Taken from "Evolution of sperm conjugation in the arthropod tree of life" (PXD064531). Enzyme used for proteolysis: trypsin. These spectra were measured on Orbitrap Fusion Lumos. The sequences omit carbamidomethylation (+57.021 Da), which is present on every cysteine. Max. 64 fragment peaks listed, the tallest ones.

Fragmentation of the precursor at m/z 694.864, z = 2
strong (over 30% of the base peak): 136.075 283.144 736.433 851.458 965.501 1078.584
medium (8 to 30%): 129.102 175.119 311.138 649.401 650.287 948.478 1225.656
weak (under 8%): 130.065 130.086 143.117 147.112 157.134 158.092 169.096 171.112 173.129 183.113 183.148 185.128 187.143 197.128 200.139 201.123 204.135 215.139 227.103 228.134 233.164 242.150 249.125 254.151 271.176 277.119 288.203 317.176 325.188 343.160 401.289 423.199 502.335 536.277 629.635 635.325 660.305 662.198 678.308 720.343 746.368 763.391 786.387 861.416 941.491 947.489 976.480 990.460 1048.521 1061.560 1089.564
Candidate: YFINDSFTLLR
Confidence: 0.99
Mods: none
Theoretical neutral mass: 1387.7136 Da
Backbone bonds with an ion: 10 of 10
Source protein: Dynein heavy chain tail domain-containing protein (g.2854, A0A1B6F8A4)
Position in protein: 14-24
Neutral mass: 1387.713 Da
Order not fixed by the main ion series: none
Peak annotations:
136.075 Y immonium
158.092 y1-NH3
175.119 y1
187.143 int. TL-CO
197.128 int. TL-H2O
200.139 int. IN-CO
215.139 int. TL
228.134 int. IN
249.125 int. FT
271.176 y2-NH3
283.144 a2
288.203 y2
311.138 b2
343.160 int. IND
401.289 y3
502.335 y4
649.401 y5
736.433 y6
851.458 y7
947.489 y8-H2O
948.478 y8-NH3
965.501 y8
1061.560 y9-NH3
1078.584 y9
1225.656 y10